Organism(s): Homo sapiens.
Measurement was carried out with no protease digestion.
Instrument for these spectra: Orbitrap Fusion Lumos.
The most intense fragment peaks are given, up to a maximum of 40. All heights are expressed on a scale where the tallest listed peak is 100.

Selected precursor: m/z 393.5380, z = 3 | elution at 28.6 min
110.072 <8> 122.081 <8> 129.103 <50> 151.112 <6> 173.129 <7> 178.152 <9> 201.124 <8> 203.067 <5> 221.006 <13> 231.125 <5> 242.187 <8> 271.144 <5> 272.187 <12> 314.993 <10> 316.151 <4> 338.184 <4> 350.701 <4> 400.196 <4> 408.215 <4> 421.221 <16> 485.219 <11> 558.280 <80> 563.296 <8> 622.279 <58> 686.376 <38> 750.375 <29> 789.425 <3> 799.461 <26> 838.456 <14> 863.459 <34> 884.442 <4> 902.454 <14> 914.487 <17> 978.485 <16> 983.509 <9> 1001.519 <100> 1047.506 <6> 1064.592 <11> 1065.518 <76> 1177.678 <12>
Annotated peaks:
| m/z | ion |
|---|---|
| 338.184 | y(2) +RY |
| 485.219 | y(3) +M(+15.99) |
| 622.279 | y(4) +H |
| 750.375 | y(5) +K |
| 863.459 | y(6) +L |
| 978.485 | y(7) +D |
| 1065.518 | y(8) +S |
| 201.124 | b(2) +LS |
| 316.151 | b(3) +D |
| 421.221 | b(7)++ |
| 558.280 | y(4)-CH4SO |
| 686.376 | y(5)-CH4SO |
| 799.461 | y(6)-CH4SO |
| 914.487 | y(7)-CH4SO |
| 1001.519 | y(8)-CH4SO |
| 1047.506 | y(8)-H2O |
| 173.129 | a(2) |
| 110.072 | immonium H |
Best match: LSDLKHM(+15.99)RY
Assignment confidence: firm, 99%
Modifications: oxidation on M7
Formula: C51H83N15O15S
Calculated monoisotopic mass: 1177.5914 Da
Bond coverage: 7 of 8
Protein's organism: Homo sapiens
Observed mass: 1177.592 Da